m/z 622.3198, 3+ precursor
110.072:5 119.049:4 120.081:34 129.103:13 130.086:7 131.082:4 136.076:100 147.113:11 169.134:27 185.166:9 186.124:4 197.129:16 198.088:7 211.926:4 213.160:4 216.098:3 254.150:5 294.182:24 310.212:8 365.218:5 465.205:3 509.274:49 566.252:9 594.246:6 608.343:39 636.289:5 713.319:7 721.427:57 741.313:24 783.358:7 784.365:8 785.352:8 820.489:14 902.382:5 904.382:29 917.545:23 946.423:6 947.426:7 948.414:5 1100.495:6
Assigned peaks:
  136.076 immonium Y
  721.427 y7
  509.274 y5
  608.343 y6
  120.081 immonium F
  169.134 PV-CO internal
  294.182 y2
  917.545 y9
  197.129 PV internal
  820.489 y8
  129.103 y1-H2O
  147.113 y1
  185.166 VL-CO internal
  310.212 PVL internal
  785.352 b7
  198.088 GSA-H2O internal
  130.086 y1-NH3
  365.218 y3
  948.414 b8
  254.150 b3-H2O
  213.160 VL internal
  131.082 a2
  216.098 GSA internal
Suggested sequence: GTLNVEFYPVLVGSAFK, carrying an aluminium ion in place of three protons (+23.958 Da) at an undetermined site
ID confidence: 90%
Protein match: Elongation factor G (fusA, P80868) | Residues: 247-263 | Species: Bacillus subtilis | Observed mass: 1863.938 Da

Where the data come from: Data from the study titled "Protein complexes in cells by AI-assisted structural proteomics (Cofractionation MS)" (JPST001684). This one is from Bacillus subtilis subsp. subtilis str. 168. Sample details: strain: 168. The proteins underwent trypsin digestion. Instrument used: Q Exactive.